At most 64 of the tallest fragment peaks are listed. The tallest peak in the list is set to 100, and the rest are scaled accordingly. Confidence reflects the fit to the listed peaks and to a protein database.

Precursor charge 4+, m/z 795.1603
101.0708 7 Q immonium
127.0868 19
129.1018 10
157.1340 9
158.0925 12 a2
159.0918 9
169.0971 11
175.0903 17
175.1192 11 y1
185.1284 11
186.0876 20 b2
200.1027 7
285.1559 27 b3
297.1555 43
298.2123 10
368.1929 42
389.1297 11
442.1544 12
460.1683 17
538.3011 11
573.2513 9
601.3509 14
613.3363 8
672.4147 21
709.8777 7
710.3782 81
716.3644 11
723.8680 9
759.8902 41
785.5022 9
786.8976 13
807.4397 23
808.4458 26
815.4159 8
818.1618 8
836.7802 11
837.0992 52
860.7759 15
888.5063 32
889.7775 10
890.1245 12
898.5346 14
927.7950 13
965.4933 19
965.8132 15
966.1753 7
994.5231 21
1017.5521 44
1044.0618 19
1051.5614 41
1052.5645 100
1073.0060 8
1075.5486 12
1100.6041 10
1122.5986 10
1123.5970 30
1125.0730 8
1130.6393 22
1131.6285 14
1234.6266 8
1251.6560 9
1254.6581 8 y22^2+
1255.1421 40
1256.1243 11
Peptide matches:
  NAVLNSAPYVAEFARVEGLDAHNHSIQVR - 0.60
Probably co-isolated: GIPAQAPFPGPYFVK (2+), giving 538.3011: b6, 807.4397: y7, 1051.5614: y9, 1122.5986: y10

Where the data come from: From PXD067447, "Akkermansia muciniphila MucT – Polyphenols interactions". Species of origin: Akkermansia muciniphila ATCC BAA-835. Experimental condition: strain: MucT (ATCC BAA-835); material: cells; medium: basal medium; treatment: vehicle control; time: 12 h. The protease here was trypsin. Instrument: Orbitrap Exploris 480, HCD.